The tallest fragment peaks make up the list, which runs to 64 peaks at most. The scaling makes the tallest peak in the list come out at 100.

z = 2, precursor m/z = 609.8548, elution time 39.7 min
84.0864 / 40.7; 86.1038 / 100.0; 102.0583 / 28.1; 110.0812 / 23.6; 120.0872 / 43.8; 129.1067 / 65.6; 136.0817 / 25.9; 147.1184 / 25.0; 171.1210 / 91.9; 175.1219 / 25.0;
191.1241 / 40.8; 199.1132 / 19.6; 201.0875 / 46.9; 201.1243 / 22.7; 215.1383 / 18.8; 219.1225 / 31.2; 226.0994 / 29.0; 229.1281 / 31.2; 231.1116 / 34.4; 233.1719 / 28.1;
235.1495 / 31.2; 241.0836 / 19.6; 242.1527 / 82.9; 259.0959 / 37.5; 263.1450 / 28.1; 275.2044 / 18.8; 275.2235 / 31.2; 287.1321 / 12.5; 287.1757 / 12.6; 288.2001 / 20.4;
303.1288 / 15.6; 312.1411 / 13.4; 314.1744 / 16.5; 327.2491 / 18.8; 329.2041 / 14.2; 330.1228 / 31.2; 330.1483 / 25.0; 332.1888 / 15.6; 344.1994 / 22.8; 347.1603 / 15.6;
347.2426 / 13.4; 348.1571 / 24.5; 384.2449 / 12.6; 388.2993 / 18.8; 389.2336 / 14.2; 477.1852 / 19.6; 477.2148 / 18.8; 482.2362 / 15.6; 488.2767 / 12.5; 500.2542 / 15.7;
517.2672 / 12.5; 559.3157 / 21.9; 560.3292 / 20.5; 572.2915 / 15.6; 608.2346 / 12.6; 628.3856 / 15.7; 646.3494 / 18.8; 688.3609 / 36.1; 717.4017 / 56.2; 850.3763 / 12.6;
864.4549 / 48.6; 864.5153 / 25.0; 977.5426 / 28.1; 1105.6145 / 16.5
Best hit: LGALFAEELKK (99%)
Mods: none
Theoretical neutral mass: 1217.7020 Da
Precursor error: -5.7 ppm
Intensity explained: 19%
Bond coverage: 8 of 10
Neutral mass: 1217.695 Da
Order not fixed by the main ion series: G2-A3
Peaks accounted for: 147.1184 y1, 275.2044 y2, 388.2993 y3, 646.3494 y5, 717.4017 y6, 864.4549 y7, 977.5426 y8, 1105.6145 y10, 242.1527 b3, 628.3856 y5-H2O

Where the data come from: Enzymatic digestion was performed using trypsin.